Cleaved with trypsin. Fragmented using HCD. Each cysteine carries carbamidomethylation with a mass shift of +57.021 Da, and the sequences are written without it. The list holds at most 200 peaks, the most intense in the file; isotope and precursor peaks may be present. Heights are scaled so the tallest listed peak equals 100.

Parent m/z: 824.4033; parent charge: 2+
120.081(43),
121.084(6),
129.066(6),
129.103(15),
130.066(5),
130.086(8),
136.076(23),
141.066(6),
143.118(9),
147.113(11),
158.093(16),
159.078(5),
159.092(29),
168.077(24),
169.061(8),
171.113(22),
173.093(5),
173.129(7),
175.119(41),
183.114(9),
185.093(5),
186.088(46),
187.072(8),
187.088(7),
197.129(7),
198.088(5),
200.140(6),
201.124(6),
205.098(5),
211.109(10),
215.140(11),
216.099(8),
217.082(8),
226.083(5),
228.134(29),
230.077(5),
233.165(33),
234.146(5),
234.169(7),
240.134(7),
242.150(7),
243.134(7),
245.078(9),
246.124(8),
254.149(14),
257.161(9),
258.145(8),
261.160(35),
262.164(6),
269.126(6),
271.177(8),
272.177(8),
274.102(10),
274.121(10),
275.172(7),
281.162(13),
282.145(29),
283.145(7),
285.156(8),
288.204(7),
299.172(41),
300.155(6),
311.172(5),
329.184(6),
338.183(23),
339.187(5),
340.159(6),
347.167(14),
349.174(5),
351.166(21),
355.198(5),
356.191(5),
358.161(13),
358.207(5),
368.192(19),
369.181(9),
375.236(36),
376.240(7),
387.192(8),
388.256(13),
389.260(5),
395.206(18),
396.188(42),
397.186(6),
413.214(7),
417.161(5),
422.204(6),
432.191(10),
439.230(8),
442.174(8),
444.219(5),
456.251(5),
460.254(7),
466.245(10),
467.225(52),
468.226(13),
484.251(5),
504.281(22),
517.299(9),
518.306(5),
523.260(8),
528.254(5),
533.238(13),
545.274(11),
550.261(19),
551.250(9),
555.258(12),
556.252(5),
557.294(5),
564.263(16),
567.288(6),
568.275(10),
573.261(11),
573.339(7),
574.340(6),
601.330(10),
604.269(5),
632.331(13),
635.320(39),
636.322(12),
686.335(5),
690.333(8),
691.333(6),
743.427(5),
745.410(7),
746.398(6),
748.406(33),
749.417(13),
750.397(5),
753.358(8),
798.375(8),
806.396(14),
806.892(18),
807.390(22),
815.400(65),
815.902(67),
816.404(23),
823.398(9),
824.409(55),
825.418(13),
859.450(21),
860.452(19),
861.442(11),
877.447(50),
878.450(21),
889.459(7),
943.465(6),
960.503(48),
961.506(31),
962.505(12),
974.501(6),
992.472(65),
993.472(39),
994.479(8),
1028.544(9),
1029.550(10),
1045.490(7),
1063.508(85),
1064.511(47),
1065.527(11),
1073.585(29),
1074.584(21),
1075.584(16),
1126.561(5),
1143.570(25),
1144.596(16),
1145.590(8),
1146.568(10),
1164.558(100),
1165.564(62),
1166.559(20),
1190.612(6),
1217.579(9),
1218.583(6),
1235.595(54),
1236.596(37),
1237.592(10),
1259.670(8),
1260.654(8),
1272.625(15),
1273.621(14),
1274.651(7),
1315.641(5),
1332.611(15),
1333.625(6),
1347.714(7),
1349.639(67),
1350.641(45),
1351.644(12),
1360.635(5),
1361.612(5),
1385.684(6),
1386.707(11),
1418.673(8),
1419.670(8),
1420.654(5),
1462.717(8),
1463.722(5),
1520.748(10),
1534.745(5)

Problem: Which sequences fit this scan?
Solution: QGLNATADEIMESIR
Estimated confidence: 0.99

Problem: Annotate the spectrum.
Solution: 175.12 -> y1 | 288.20 -> y2 | 375.24 -> y3 | 504.28 -> y4 | 635.32 -> y5 | 748.41 -> y6 | 877.45 -> y7 | 439.23 -> y7 2+ | 992.47 -> y8 | 1063.51 -> y9 | 1164.56 -> y10 | 1235.60 -> y11 | 1349.64 -> y12 | 1462.72 -> y13 | 186.09 -> b2 | 299.17 -> b3 | 413.21 -> b4 | 484.25 -> b5 | 358.21 -> y3-NH3 | 1217.58 -> y11-H2O | 1332.61 -> y12-NH3 | 168.08 -> b2-H2O | 169.06 -> b2-NH3 | 281.16 -> b3-H2O | 282.15 -> b3-NH3 | 395.21 -> b4-H2O | 396.19 -> b4-NH3 | 466.25 -> b5-H2O | 467.23 -> b5-NH3 | 567.29 -> b6-H2O | 568.28 -> b6-NH3 | 753.36 -> b8-H2O | 158.09 -> a2 | 271.18 -> a3 | 815.40 -> p-H2O 2+ | 824.41 -> p 2+ | 159.08 -> internal AD-CO | 173.09 -> internal AT | 173.13 -> internal SI-CO | 183.11 -> internal SI-H2O | 187.07 -> internal AD | 200.14 -> internal LN-CO | 201.12 -> internal SI | 215.14 -> internal EI-CO | 217.08 -> internal ES | 228.13 -> internal LN | 243.13 -> internal EI | 245.08 -> internal DE | 285.16 -> internal GLN | 356.19 -> internal GLNA | 358.16 -> internal DEI | 417.16 -> internal TADE | 376.24 -> y3 M+1 | 468.23 -> b5-NH3 M+1 | 636.32 -> y5 M+1 | 815.90 -> p-H2O 2+ M+1 | 816.40 -> p-H2O 2+ M+2 | 878.45 -> y7 M+1 | 993.47 -> y8 M+1 | 994.48 -> y8 M+2 | 1064.51 -> y9 M+1 | 1165.56 -> y10 M+1 | 1166.56 -> y10 M+2 | 1218.58 -> y11-H2O M+1 | 1236.60 -> y11 M+1 | 1237.59 -> y11 M+2 | 1333.63 -> y12-NH3 M+1 | 1350.64 -> y12 M+1 | 1351.64 -> y12 M+2 | 1463.72 -> y13 M+1
Looks chimeric with: IGESWITNLDELQK/2 at m/z 823.43, with 147.11 -> y1 | 171.11 -> b2 | 275.17 -> y2 | 300.16 -> b3 | 388.26 -> y3 | 517.30 -> y4 | 632.33 -> y5 | 745.41 -> y6 | 859.45 -> y7 | 960.50 -> y8 | 1073.59 -> y9 | 1259.67 -> y10